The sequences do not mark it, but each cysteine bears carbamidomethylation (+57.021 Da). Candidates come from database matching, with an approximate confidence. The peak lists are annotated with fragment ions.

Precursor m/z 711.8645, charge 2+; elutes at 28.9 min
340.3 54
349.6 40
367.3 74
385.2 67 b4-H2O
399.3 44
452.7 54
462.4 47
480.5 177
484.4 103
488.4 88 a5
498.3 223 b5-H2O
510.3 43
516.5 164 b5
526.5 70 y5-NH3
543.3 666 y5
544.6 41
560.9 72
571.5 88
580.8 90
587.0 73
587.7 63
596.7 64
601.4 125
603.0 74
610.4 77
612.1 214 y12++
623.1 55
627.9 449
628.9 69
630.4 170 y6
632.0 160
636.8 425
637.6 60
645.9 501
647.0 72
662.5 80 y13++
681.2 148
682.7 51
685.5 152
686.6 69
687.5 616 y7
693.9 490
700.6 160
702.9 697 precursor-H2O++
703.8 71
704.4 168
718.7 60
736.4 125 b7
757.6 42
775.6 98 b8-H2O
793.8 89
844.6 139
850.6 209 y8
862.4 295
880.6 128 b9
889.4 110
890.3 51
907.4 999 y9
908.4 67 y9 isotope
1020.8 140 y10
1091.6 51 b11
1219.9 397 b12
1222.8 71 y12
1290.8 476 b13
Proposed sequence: VTTTIGYGSPNKAN [confident]
Molecular formula: C61H99N17O22; Error: -0.4 ppm; Bonds covered: 11 of 13; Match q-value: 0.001

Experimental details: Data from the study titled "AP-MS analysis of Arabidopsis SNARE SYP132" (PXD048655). The sample is from Arabidopsis thaliana. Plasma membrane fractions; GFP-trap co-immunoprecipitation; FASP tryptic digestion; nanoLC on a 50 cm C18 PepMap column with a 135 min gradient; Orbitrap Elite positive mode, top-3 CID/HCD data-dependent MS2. Conditions of this sample: material: plasma membrane fraction, GFP-trap co-immunoprecipitate. The digesting enzyme was trypsin. Acquisition: CID on LTQ Orbitrap Elite. MS2 resolution: low (0.5 m/z tolerance).